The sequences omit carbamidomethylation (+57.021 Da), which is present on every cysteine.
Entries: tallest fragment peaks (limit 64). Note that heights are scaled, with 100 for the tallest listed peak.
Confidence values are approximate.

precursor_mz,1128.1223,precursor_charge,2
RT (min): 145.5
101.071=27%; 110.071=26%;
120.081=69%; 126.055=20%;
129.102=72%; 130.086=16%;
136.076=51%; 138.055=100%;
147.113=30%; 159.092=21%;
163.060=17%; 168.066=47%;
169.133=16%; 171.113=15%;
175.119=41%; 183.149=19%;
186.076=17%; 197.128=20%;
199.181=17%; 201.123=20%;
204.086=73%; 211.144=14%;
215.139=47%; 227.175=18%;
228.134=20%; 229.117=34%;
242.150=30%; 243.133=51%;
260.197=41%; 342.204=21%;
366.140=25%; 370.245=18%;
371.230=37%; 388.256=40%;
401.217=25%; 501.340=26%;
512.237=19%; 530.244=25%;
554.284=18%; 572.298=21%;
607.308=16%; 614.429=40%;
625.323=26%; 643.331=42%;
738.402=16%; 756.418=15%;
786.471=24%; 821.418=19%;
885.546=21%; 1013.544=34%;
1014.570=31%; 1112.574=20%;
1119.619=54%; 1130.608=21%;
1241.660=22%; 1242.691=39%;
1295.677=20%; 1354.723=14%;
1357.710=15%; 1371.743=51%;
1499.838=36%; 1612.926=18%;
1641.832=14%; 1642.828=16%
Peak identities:
ion	m/z
y1+	147.113
y2+	260.197
y3+	388.256
y4+	501.340
y5+	614.429
y7+	786.471
y8+	885.546
y9+	1014.570
y11+	1242.691
y12+	1371.743
y13+	1499.838
y14+	1612.926
b2+	243.133
b5+	572.298
b6+	643.331
b7+	756.418
b9+	1013.544
b11+	1241.660
b15+	1641.832
b15++	821.418
y1-H2O+	129.102
y1-NH3+	130.086
y3-H2O+	370.245
y3-NH3+	371.230
y10-NH3+	1112.574
y12-NH3+	1354.723
b5-H2O+	554.284
b6-H2O+	625.323
b7-H2O+	738.402
a2+	215.139
precursor-NH3++	1119.619
int IL-CO	199.181
int LD-CO	201.123
int IL	227.175
int LD	229.117
int LQ	242.150
int ILD	342.204
imm(Q)	101.071
b15+ iso1	1642.828
Interpretation: EILDTALKEIDEVGDLLQLK
Assignment confidence: very strong, 99%
Mods: none; Theoretical neutral mass: 2254.2308 Da; Precursor mass error: -0.3 ppm; Cleavages seen: 14 of 19; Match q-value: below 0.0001; Measured neutral mass: 2254.230 Da; Stretches of unproven order: E1-I2, L3-T5, I10-D11, G14-D15

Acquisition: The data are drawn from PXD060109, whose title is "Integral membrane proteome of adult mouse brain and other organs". Sample: Mus musculus. The enzyme used for digestion was trypsin.